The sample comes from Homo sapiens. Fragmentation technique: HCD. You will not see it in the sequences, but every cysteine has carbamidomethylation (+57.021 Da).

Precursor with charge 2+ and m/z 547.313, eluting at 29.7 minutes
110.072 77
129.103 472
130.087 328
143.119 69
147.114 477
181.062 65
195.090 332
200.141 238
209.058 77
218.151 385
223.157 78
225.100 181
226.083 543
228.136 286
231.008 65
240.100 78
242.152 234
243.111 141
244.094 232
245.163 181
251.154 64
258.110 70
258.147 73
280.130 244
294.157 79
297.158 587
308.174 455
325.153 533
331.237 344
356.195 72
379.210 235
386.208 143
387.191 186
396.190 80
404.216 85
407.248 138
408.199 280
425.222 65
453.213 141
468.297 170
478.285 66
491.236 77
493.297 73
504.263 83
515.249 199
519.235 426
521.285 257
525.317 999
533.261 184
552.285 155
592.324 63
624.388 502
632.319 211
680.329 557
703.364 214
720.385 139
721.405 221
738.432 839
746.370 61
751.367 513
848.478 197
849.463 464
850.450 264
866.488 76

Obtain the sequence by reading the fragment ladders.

The neutral mass is 1092.611 Da for the 2+ precursor at m/z 547.313.

y series read C-terminus first; origin at water plus a proton (19.018):
y1 147.114: +128.096 = K
y2 218.151: +71.037 = A
y3 331.237: +113.086 = L/I
y4 468.297: +137.060 = H
y5 525.317: +57.020 = G
y6 624.388: +99.071 = V
y7 738.432: +114.044 = N
y8 866.488: +128.056 = Q
Remaining mass between the last y ion and MH+: 227.13 = a mass that would fit A + R, or L/I + N, or Q + V

Series: b; read from: N-terminus; start: a proton (1.007):
b? 228.136: +227.129 = a mass that would fit A + R, or L/I + N, or Q + V
b? 356.195: +128.059 = Q

From these steps alone: {227.129}QNVGHLAK. L stands for leucine or isoleucine, which have the same mass.

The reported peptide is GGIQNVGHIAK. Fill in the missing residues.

- GGI: calculated 227.127, observed 227.129
Total: 1092.604 Da calculated, 1092.611 Da from the precursor.

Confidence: confident, 99%
Ion assignments: 147.114 -> y1 +K, 218.151 -> y2 +A, 331.237 -> y3 +I, 468.297 -> y4 +H, 525.317 -> y5 +G, 624.388 -> y6 +V, 738.432 -> y7 +N, 866.488 -> y8 +Q, 228.136 -> b3 +GGI, 356.195 -> b4 +Q, 129.103 -> y1-18, 130.087 -> y1-17, 721.405 -> y7-17, 849.463 -> y8-17, 453.213 -> b5-17, 552.285 -> b6-17, 746.370 -> b8-17, 200.141 -> a3, 294.157 -> internal-VGH, 308.174 -> internal-GHI, 379.210 -> internal-GHIA, 408.199 -> internal-NVGH, 110.072 -> immonium H